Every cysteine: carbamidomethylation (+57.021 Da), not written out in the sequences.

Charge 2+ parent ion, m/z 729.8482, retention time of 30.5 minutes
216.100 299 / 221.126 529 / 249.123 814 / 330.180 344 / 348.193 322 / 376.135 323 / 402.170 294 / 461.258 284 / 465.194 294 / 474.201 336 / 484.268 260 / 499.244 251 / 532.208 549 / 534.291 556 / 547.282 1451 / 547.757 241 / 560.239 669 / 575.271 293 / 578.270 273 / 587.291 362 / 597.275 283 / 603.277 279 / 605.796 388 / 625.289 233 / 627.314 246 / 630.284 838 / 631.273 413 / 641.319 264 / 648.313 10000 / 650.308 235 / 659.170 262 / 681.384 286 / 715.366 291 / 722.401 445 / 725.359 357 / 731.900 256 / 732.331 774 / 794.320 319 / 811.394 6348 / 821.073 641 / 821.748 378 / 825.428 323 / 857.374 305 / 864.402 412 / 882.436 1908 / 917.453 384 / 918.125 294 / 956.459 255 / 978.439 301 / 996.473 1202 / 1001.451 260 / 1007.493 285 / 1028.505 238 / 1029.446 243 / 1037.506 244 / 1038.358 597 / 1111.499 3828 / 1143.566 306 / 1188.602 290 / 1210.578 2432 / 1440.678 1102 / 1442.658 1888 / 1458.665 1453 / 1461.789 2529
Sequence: TFVDNAYTSGIDR
Confidence in the match: firm
Lower-ranked matches: none found
Chemical formula: C63H95N17O23 | Precursor error: +2.2 ppm | Intensity explained: 41% | Bond coverage: 6 of 12 | Observed mass: 1457.682 Da | Residues whose order the peaks leave open: T1-F2, Y7-T8, S9-R13
What each peak is:
216.100 299 = ? / 221.126 529 = a2 / 249.123 814 = b2 / 330.180 344 = b3-H2O / 348.193 322 = b3 / 376.135 323 = ? / 402.170 294 = ? / 461.258 284 = ? / 465.194 294 = ? / 474.201 336 = ? / 484.268 260 = ? / 499.244 251 = ? / 532.208 549 = ? / 534.291 556 = ? / 547.282 1451 = y5 / 547.757 241 = ? / 560.239 669 = b5-NH3 / 575.271 293 = ? / 578.270 273 = ? / 587.291 362 = ? / 597.275 283 = y11-NH3 2+ / 603.277 279 = ? / 605.796 388 = y11 2+ / 625.289 233 = ? / 627.314 246 = ? / 630.284 838 = b6-H2O / 631.273 413 = b6-NH3 / 641.319 264 = ? / 648.313 10000 = ? / 650.308 235 = ? / 659.170 262 = ? / 681.384 286 = ? / 715.366 291 = ? / 722.401 445 = ? / 725.359 357 = ? / 731.900 256 = ? / 732.331 774 = ? / 794.320 319 = ? / 811.394 6348 = y7 / 821.073 641 = ? / 821.748 378 = ? / 825.428 323 = ? / 857.374 305 = ? / 864.402 412 = ? / 882.436 1908 = y8 / 917.453 384 = ? / 918.125 294 = ? / 956.459 255 = ? / 978.439 301 = ? / 996.473 1202 = y9 / 1001.451 260 = ? / 1007.493 285 = ? / 1028.505 238 = ? / 1029.446 243 = ? / 1037.506 244 = ? / 1038.358 597 = ? / 1111.499 3828 = y10 / 1143.566 306 = ? / 1188.602 290 = ? / 1210.578 2432 = y11 / 1440.678 1102 = ? / 1442.658 1888 = ? / 1458.665 1453 = ? / 1461.789 2529 = ?

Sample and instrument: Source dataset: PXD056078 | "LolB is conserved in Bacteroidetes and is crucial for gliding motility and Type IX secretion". The sample comes from Flavobacterium johnsoniae. The digesting enzyme was trypsin. The measurements were made on timsTOF Pro.